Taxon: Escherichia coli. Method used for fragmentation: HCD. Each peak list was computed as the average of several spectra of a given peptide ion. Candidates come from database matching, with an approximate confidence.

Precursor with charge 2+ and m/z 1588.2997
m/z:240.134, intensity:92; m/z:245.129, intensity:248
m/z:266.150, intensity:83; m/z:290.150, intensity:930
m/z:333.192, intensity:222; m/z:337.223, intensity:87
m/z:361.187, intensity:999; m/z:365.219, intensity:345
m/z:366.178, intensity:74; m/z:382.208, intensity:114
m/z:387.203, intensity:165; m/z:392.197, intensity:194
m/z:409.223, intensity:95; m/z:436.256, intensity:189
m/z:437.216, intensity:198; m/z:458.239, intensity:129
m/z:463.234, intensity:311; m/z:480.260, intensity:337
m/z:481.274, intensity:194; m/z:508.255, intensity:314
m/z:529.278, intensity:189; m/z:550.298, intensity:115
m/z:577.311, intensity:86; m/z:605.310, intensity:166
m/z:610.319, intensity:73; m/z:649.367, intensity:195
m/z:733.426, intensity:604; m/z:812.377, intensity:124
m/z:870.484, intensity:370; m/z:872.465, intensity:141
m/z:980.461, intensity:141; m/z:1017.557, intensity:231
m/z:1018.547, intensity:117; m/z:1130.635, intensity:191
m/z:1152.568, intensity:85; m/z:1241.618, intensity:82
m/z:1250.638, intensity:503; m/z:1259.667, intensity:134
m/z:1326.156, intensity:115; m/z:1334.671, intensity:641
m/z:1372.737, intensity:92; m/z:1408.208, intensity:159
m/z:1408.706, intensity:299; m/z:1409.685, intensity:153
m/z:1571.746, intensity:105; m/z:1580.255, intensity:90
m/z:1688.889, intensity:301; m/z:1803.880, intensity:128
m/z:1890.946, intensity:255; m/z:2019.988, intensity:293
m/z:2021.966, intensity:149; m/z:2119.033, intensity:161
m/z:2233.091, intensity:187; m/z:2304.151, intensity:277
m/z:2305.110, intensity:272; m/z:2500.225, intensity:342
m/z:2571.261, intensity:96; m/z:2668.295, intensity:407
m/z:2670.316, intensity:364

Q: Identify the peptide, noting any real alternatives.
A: AAFAFPAPVANVESDVGC(+57.02)LELFHGPTLAFK
Confidence: 0.99

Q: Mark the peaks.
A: int. FP 245.13 | int. PAP 266.15 | b3 290.15 | a4 333.19 | b4 361.19 | y3 365.22 | int. FAF 366.18 | int. PVAN 382.21 | int. AFPA 387.20 | int. PAPVA 436.26 | int. AFAF 437.22 | int. FAFP 463.23 | a5 480.26 | int. PVANV 481.27 | b5 508.26 | int. PAPVAN 550.30 | a6 577.31 | b6 605.31 | int. PVANVE 610.32 | y7 733.43 | y8 870.48 | b9 872.47 | y9 1017.56 | y9 13C 1018.55 | y10 1130.64 | y21^2+ 1152.57 | b24-18^2+ 1241.62 | y11 1259.67 | y25-17^2+ 1326.16 | y25^2+ 1334.67 | y26^2+ 1408.21 | y26^2+ 13C 1408.71 | y15 1688.89 | y17 1890.95 | y18 2019.99 | y19 2119.03 | y20 2233.09 | y21 2304.15 | b24 2500.23 | y24 2571.26

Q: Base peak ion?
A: m/z 361.187 is identified as b4, representing the first 4 residues (AAFA), charge 1+.

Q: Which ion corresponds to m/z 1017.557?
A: The identity of the m/z 1017.557 peak is y9: the last 9 residues (FHGPTLAFK), charge 1+.

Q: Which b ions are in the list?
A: b3, b4, b5, b6, b9 and b24.

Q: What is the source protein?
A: Threonine synthase (thrC, P00934), residues 78 to 107.